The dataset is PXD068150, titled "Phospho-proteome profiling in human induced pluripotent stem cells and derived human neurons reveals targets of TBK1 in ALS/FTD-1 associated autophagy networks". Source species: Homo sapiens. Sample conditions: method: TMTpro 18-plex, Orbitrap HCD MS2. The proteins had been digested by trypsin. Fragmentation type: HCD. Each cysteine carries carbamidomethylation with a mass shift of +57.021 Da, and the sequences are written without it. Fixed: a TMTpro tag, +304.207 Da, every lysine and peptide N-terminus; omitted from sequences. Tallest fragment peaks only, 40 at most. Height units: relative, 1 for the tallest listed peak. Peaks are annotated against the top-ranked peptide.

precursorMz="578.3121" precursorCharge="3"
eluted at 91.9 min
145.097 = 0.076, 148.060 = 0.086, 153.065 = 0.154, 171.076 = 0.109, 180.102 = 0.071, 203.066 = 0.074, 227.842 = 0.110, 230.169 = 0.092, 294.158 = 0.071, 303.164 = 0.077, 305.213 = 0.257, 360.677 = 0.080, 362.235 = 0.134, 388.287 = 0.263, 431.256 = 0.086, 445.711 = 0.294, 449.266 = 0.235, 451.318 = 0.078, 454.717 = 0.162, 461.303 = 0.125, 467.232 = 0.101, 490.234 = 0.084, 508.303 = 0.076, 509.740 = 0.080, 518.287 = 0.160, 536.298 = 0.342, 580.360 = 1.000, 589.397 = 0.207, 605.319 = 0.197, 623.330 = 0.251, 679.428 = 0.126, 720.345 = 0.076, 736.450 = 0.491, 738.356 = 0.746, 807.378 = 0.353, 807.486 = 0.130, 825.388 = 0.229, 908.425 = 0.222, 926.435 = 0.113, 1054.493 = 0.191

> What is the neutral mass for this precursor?
Applying (m/z − 1.00728) × 3 yields 1731.914 Da.

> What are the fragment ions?
148.06 → y1+
580.36 → y2+
679.43 → y3+
736.45 → y4+
807.49 → y5+
362.24 → b1+
449.27 → b2+
536.30 → b3+
623.33 → b4+
738.36 → b5+
825.39 → b6+
926.44 → b7+
1054.49 → b9+
431.26 → b2-H2O+
518.29 → b3-H2O+
605.32 → b4-H2O+
720.35 → b5-H2O+
807.38 → b6-H2O+
908.43 → b7-H2O+
508.30 → a3+
203.07 → internal SD
589.40 → internal GVK
305.21 → intact tag

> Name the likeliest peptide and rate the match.
GSSSDSTAGVKE
Est. probability: 0.99
Other possibilities: none

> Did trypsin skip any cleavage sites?
1, located after K11.

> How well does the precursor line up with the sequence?
Calculated m/z: 578.3118; error: +0.5 ppm.

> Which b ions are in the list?
b1, b2, b3, b4, b5, b6, b7 and b9.

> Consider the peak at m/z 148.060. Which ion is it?
Peak at m/z 148.060, assigned y1+: the last residue (E), charge 1+.